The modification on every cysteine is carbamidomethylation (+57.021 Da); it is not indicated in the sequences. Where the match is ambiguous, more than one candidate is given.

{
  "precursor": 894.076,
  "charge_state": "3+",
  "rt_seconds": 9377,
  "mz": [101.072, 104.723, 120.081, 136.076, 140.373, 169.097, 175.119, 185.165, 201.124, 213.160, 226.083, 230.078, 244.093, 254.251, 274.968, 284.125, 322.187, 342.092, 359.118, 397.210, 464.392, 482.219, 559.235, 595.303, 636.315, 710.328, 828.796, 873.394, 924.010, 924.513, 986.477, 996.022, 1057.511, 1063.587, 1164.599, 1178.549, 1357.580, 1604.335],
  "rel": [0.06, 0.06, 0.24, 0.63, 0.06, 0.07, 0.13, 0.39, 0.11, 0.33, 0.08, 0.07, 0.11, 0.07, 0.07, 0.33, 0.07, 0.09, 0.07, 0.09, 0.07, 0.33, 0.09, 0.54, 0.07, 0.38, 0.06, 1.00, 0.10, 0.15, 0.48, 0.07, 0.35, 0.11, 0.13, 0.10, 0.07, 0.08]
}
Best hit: LVENTDETYSIDNEALYDICFR (0.90)
Modifications: only the fixed ones
Formula: C116H174N28O43S
Explained intensity: 73%
Backbone bonds with an ion: 9 of 21
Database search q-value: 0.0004
Measured neutral mass: 2679.206 Da
Residues whose order the peaks leave open: L1-V2, E3-E14
Peak assignments:
  873.394 y6
  136.076 imm(Y)
  595.303 y4
  986.477 y7
  185.165 a2
  710.328 y5
  1057.511 y8
  213.160 b2
  482.219 y3
  120.081 imm(F)
  175.119 y1
  201.124 SI internal
  244.093 EN internal
  226.083 EN-H2O internal
  322.187 y2
  230.078 DN internal
  359.118 DNE internal

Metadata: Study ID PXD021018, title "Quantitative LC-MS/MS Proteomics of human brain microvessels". Source organism: Homo sapiens. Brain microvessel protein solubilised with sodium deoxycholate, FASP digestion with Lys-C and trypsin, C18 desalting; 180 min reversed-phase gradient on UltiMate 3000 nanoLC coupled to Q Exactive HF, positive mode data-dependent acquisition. Sample details: material: brain microvessels; extract: tryptic peptides (FASP). The digestion used trypsin. Fragment spectra were generated by HCD and measured on Q Exactive HF.